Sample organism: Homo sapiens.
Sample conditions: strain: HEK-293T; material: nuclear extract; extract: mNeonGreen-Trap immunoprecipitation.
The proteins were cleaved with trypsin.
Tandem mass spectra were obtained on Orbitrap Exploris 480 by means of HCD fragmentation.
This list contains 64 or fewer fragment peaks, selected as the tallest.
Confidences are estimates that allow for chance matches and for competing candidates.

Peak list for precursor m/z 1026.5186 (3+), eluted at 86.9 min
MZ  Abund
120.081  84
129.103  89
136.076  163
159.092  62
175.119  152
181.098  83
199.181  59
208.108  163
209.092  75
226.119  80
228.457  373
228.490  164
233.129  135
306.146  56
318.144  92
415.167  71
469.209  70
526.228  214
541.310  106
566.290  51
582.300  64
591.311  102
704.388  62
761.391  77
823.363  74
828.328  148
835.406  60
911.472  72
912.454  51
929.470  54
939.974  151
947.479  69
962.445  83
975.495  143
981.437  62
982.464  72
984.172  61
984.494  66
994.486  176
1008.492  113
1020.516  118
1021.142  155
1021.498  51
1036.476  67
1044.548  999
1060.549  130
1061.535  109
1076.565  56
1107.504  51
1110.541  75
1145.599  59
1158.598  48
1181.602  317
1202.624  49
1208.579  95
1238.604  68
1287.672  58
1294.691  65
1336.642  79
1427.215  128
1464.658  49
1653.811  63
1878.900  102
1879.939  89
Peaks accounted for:
175.12 → y1
541.31 → y5
761.39 → y7
947.48 → y9
1044.55 → y10
1181.60 → y11
591.31 → y11²⁺
1294.69 → y12
704.39 → y13²⁺
911.47 → y17²⁺
939.97 → y18²⁺
975.50 → y19²⁺
1060.55 → y21²⁺
1145.60 → y23²⁺
1202.62 → y24²⁺
226.12 → b2
929.47 → y9-H2O
582.30 → y11-H2O²⁺
208.11 → b2-H2O
209.09 → b2-NH3
306.15 → b3-NH3
469.21 → b4-NH3
526.23 → b5-NH3
828.33 → b8-NH3
1110.54 → b11-H2O
1238.60 → b13-H2O
1336.64 → b14-NH3
1878.90 → b19-H2O
1008.49 → b20-H2O²⁺
1020.52 → parent-H2O³⁺
318.14 → int(PYG)
415.17 → int(PAMD)
136.08 → imm(Y)
Candidate sequences:
1. QPPYGMNGLGLAGPAMDLLHPSVGYPATPR [confident]
Modified residues: none
Chemical formula: C138H213N37O39S2
Theoretical neutral mass: 3076.5263 Da
Mass error: +2.5 ppm
Intensity explained: 61%